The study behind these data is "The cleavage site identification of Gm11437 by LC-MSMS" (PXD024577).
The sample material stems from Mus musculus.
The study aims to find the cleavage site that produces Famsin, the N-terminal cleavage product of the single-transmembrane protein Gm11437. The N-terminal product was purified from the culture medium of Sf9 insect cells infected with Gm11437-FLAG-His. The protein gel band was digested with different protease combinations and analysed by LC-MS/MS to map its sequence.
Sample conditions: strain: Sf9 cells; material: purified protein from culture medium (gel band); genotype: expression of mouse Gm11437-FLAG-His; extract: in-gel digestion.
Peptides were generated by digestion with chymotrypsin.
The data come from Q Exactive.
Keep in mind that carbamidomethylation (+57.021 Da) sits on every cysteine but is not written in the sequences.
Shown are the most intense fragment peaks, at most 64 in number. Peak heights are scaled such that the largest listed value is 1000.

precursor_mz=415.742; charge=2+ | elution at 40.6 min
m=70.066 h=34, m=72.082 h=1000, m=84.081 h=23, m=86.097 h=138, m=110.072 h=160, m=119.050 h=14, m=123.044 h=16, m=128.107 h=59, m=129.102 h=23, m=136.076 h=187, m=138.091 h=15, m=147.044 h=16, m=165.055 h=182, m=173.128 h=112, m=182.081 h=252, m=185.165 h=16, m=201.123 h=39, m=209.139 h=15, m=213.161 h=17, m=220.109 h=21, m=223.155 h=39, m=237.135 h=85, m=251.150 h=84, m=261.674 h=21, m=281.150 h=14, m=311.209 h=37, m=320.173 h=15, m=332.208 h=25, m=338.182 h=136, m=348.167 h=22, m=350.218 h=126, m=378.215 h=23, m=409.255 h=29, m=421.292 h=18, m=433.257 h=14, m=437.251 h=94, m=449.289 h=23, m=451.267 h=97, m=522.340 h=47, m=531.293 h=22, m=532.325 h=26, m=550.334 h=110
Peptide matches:
#1 VTVHLVY (confidence 99%)
Modified residues: none
Chemical formula: C40H63N9O10
Explained intensity: 84%
Cleavages seen: 5 of 6
Annotated peaks: imm(V) 72.082, y1 182.081, imm(Y) 136.076, imm(H) 110.072, imm(L/I) 86.097, int. TVH 338.182, int. VHL 350.218, a2 173.128, b5 550.334, int. TVHL 451.267, b4 437.251, int. VH 237.135, int. HL 251.150, a5 522.340, b2 201.123, int. HL-CO 223.155, a4 409.255, b5-H2O 532.325, int. VHLV 449.289, y4 531.293, int. LV 213.161, int. LV-CO 185.165, int. VH-CO 209.139, int. TVH-H2O 320.173, y2 281.150